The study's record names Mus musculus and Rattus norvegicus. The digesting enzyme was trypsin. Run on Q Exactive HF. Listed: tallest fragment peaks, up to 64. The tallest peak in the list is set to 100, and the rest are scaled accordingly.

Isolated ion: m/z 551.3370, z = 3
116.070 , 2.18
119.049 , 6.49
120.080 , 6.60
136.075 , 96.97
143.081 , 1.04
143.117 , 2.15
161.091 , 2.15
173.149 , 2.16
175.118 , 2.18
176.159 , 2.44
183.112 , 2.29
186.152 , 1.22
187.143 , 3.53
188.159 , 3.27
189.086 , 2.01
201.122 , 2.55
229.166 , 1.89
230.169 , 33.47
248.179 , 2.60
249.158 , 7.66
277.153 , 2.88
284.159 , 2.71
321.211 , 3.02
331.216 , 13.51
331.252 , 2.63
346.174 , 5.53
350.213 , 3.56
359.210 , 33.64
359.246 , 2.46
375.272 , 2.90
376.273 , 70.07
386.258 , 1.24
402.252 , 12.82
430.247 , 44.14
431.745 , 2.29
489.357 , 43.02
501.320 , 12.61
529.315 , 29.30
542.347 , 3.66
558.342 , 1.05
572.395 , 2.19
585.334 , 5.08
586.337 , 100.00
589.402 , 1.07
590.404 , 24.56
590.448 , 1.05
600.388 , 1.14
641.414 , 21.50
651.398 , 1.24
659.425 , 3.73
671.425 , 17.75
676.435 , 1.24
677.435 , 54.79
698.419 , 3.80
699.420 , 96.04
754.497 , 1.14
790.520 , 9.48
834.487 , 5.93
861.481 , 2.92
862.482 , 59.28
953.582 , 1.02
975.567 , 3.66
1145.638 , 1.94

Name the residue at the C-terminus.
Lysine, written K.

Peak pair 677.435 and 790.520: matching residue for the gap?
Delta = 113.085; match: leucine or isoleucine (L/I) (residue mass 113.084).

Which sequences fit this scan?
* [TMT6plex]-EAVGIYISTLK[TMT6plex], 99%

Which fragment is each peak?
{"y(1) +K[TMT6plex]": 376.27, "y(2) +L": 489.36, "y(3) +T": 590.40, "y(4) +S": 677.44, "y(5) +I": 790.52, "y(6) +Y": 953.58, "b(1) +[TMT6plex]-E": 359.21, "b(2) +A": 430.25, "b(3) +V": 529.32, "b(4) +G": 586.34, "b(5) +I": 699.42, "b(6) +Y": 862.48, "b(7) +I": 975.57, "y(1)-NH3": 359.25, "y(3)-H2O": 572.40, "y(4)-H2O": 659.43, "b(9)-H2O": 1145.64, "a(1)": 331.22, "a(2)": 402.25, "a(3)": 501.32, "a(4)": 558.34, "a(5)": 671.43, "a(6)": 834.49, "ST-CO internal": 161.09, "IS-H2O internal": 183.11, "ST internal": 189.09, "IS internal": 201.12, "IY-CO internal": 249.16, "IY internal": 277.15, "Imm-Y": 136.08, "tag ion": 230.17}

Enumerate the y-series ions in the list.
y1, y2, y3, y4, y5 and y6.

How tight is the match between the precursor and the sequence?
A theoretical m/z of 551.3393 puts the error at -4.3 ppm.